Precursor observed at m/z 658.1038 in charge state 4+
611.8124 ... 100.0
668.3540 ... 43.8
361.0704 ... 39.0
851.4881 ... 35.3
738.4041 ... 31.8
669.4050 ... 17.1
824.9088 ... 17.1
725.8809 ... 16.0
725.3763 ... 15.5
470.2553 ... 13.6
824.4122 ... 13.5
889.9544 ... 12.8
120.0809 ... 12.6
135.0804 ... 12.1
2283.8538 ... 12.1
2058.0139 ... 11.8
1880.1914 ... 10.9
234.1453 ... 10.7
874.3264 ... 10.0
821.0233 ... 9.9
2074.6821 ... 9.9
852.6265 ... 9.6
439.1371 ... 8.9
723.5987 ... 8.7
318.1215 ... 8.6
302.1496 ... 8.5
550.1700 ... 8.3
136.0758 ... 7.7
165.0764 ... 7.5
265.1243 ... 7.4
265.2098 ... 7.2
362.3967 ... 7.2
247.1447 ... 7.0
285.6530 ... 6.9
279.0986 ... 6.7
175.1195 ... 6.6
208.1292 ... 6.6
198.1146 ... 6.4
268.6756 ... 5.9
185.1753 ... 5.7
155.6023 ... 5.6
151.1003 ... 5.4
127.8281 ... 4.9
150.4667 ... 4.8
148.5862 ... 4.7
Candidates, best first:
  RVPDRSDLPADINESLIVELYSK: high
Modifications: none
Monoisotopic mass: 2628.3759 Da
Mass error: +3.9 ppm
Explained intensity: 53%
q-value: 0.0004
Protein: Small ribosomal subunit protein uS4 (rpsD, A0A2K8UDT6)
Protein positions: 184-206
Organism: Candidatus Thiodictyon
Observed mass: 2628.386 Da
Stretches of unproven order: R1-L8, P9-D11, E14-L16, V18-Y21, S22-K23
Fragment ions: 120.08 (b2-NH3++) | 136.08 (immonium Y) | 234.15 (y2) | 470.26 (b8++) | 611.81 (b11++) | 668.35 (b12++) | 725.38 (b13++) | 725.88 (b13++ isotope) | 738.40 (y6) | 824.41 (b15-H2O++) | 824.91 (b15-H2O++ isotope) | 851.49 (y7) | 889.95 (b16++)

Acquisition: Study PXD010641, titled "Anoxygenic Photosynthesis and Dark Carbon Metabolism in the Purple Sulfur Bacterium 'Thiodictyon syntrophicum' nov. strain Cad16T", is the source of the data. The sample analysed here came from Candidatus Thiodictyon syntrophicum str. Cad16. Proteins were cut into peptides with trypsin. Tandem mass spectra were obtained on Q Exactive by means of HCD fragmentation.